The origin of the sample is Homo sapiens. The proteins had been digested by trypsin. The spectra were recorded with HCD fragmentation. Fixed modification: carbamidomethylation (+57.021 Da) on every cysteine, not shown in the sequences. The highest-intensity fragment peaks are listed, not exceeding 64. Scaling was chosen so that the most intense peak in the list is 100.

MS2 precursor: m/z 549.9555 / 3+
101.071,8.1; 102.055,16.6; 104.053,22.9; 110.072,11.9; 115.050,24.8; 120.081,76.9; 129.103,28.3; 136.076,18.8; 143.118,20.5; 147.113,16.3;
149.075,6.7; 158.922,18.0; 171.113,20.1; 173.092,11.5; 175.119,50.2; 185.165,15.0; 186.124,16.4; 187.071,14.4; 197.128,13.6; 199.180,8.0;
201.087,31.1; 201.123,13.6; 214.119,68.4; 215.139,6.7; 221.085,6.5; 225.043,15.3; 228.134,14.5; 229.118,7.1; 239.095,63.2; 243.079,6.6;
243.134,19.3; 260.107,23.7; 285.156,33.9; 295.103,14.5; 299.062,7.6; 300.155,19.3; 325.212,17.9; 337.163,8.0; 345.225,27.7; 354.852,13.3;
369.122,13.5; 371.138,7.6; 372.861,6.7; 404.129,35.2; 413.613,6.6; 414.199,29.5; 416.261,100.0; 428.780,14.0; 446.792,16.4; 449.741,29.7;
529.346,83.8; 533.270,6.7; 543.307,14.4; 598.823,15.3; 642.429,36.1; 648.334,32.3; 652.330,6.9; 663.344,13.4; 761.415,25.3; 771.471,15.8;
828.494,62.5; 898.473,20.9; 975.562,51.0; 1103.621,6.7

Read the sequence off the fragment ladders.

The uncharged mass of the precursor at m/z 549.9555 (3+) is 1646.845 Da.

y ladder as read from the C-terminus, with water plus a proton (19.018) as the base:
y1 175.119: +156.101 = R
y3 345.225: +170.106 = possibly A + V, or G + L/I
y4 416.261: +71.036 = A
y5 529.346: +113.085 = L/I
y6 642.429: +113.083 = L/I
y7 771.471: +129.042 = E
y8 828.494: +57.023 = G
y9 975.562: +147.068 = F
y10 1103.621: +128.059 = Q
How far from the last y ion to MH+? 544.23 = a stretch that the mass alone does not identify

b ladder, read from the N-terminal end, beginning with a proton (1.007):
b? 115.050: +114.043 = a gap consistent with N, or G + G
b? 214.119: +99.069 = V
b? 285.156: +71.037 = A
b? 414.199: +129.043 = E

From b 414.199, y 1103.621 and the neutral mass: 131.04 = M

That gives (114.043 Da)VAEMQFGELLA(170.106 Da)R; these steps do not settle the rest. Any L could be I.

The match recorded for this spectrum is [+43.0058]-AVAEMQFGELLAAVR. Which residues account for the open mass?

114.043: [+43.0058]-A, 114.043 by calculation
170.106: AV, 170.106 by calculation
Peptide mass: 1646.845 Da (calculated).

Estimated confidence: 99%
Peaks accounted for: 101.071 = Imm-Q; 102.055 = Imm-E; 104.053 = Imm-M; 115.050 = b1; 120.081 = Imm-F; 143.118 = internal-VA-CO; 171.113 = internal-VA; 173.092 = internal-AE-CO; 175.119 = y1; 186.124 = a2; 187.071 = internal-GE; 201.087 = internal-AE; 214.119 = b2; 215.139 = internal-EL-CO; 243.134 = internal-EL; 260.107 = internal-MQ; 285.156 = b3; 300.155 = internal-VAE; 345.225 = y3; 414.199 = b4; 416.261 = y4; 529.346 = y5; 543.307 = y10-H2O(2+); 642.429 = y6; 771.471 = y7; 828.494 = y8; 975.562 = y9; 1103.621 = y10